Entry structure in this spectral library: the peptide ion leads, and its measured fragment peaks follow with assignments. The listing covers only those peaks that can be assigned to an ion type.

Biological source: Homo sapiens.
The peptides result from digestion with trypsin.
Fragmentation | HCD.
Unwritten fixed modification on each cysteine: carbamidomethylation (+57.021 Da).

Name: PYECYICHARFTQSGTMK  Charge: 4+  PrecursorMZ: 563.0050
(233.128, 100) "a2+"
(261.124, 33) "b2+"
(265.118, 45) "internal YE-CO"
(272.070, 15) "internal EC-H2O"
(278.153, 27) "y2+"
(290.081, 20) "internal EC"
(293.113, 21) "internal YE"
(390.167, 29) "b3+"
(435.135, 16) "internal YEC-H2O"
(436.222, 10) "y4+"
(453.144, 28) "internal YEC"
(523.255, 26) "y5+"
(550.197, 44) "b4+"
(632.317, 49) "y11++"
(685.266, 17) "a5+"
(703.332, 13) "y12-H2O++"
(703.824, 21) "y12-NH3++"
(712.333, 93) "y12++"
(713.257, 30) "b5+"
(717.986, 12) "y17+++"
(768.874, 42) "y13++"
(826.347, 16) "b6+"
(850.405, 54) "y14++"
(921.911, 11) "y15-NH3++"
(930.421, 54) "y15++"
(935.910, 12) "b15++"
(977.919, 14) "b16-NH3++"
(986.431, 16) "b16++"
(994.942, 15) "y16++"
Reliability: very strong